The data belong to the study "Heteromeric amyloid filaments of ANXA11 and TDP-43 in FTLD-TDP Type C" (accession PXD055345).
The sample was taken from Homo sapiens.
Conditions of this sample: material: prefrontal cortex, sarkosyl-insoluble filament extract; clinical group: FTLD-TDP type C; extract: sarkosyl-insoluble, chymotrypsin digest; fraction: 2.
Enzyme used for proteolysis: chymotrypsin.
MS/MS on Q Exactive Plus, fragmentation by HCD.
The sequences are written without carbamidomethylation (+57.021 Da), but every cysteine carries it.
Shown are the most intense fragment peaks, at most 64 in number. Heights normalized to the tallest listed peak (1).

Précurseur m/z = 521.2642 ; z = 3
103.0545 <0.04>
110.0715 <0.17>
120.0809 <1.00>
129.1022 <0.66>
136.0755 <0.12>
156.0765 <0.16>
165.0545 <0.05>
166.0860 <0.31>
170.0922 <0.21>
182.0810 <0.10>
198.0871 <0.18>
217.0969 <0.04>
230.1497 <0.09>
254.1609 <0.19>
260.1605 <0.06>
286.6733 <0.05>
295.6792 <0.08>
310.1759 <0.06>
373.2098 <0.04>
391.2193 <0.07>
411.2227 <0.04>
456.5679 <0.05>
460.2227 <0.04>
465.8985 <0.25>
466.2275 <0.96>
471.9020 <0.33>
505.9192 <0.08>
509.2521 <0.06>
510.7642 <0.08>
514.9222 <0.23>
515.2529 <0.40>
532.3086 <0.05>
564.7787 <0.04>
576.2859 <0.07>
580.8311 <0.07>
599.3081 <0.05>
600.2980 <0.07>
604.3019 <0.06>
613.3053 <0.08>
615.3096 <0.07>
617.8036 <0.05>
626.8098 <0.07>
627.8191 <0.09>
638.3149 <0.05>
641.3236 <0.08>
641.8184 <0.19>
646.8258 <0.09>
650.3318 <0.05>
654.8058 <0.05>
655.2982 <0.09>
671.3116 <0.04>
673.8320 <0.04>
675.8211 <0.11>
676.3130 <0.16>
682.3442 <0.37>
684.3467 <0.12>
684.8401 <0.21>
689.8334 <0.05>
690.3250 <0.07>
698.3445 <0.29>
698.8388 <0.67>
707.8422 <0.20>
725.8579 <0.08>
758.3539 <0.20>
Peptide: RPHKATAEEMTKY
Reliability: 0.99
Modifications: none | Elemental formula: C67H108N20O21S | Bond coverage: 9 of 12 | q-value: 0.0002 | Source protein: Histone deacetylase 2 (HDAC2, Q92769) | Measured neutral mass: 1560.771 Da | Residues whose order the peaks leave open: R1-P2, T6-E8
Annotation: 110.07: immonium H, 136.08: immonium Y, 182.08: y1, 254.16: b2, 260.16: b4^2, 286.67: b5-H2O^2, 295.68: b5^2, 310.18: y2, 373.21: b3-H2O, 391.22: b3, 411.22: y3, 510.76: b9^2, 576.29: b10^2, 617.80: b11-H2O^2, 626.81: b11^2, 671.31: y5, 682.34: b12-NH3^2